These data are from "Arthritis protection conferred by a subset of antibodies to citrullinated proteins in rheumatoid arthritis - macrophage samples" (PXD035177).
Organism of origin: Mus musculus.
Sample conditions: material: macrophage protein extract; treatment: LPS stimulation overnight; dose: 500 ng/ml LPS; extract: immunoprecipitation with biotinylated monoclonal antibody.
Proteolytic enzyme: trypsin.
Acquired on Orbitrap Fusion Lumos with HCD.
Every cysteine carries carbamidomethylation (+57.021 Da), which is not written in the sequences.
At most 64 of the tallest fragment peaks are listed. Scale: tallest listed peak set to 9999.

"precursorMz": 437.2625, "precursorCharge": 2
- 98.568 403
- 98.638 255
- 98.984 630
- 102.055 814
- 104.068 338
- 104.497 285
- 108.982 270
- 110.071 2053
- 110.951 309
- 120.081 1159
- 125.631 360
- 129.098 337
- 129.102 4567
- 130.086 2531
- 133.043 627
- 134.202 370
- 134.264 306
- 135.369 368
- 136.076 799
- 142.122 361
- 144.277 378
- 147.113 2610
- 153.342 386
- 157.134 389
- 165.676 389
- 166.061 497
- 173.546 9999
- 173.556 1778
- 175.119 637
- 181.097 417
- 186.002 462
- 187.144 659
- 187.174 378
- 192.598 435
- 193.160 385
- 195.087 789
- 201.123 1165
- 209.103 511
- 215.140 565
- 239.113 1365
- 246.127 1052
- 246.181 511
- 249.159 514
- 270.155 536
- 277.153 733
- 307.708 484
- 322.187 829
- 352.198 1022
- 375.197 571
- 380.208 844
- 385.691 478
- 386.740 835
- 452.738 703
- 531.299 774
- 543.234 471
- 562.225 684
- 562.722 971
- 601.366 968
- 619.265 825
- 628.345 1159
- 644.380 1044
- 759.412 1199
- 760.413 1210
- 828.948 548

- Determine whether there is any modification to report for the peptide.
  No modification to report.

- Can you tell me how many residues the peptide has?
  7 residues.

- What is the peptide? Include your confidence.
  THLYIVK (probable)

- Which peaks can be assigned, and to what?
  {"147.113": "y1", "246.181": "y2", "386.740": "y6²⁺", "239.113": "b2", "352.198": "b3", "628.345": "b5", "129.102": "y1-H2O", "130.086": "y1-NH3", "110.071": "imm(H)", "136.076": "imm(Y)"}

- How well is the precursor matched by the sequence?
  The error is -1.8 ppm relative to the theoretical m/z of 437.2633.

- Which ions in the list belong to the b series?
  b2, b3 and b5.